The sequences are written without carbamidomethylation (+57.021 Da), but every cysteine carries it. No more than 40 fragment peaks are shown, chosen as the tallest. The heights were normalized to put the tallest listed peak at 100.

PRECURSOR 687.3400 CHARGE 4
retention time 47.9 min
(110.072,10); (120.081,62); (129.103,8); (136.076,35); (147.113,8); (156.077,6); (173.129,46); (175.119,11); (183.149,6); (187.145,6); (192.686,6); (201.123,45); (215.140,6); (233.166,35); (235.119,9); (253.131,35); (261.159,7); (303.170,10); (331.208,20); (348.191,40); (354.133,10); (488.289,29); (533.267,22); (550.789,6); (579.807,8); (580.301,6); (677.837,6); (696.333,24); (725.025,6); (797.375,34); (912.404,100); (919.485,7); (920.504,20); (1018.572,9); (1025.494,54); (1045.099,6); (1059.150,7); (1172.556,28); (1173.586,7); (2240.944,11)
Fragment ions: y1 = 175.119, y3 = 331.208, y5 = 533.267, y6 = 696.333, y7 = 797.375, y8 = 912.404, y9 = 1025.494, y10 = 1172.556, y12-H2O++ = 677.837, int SL-CO = 173.129, int SL = 201.123, int LF-CO = 233.166, int LF = 261.159, int SLF = 348.191, immonium F = 120.081, immonium Y = 136.076
Peptide: [Carbamyl]-EKTQKNQCWKSLFIDTYSDVGR
Estimated confidence: 0.90
PTMs: carbamylation on the N-terminus
Elemental formula: C119H184N34O39S
Mass error: +4.7 ppm
Matched intensity: 70%
From protein: F-box only protein 3 (FBXO3, Q9UK99)
Residues: 67-88
Residues the ladder does not order: E1-L12, S18-D19, V20-G21

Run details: In terms of species, the sample is from Homo sapiens. Fragmentation | HCD.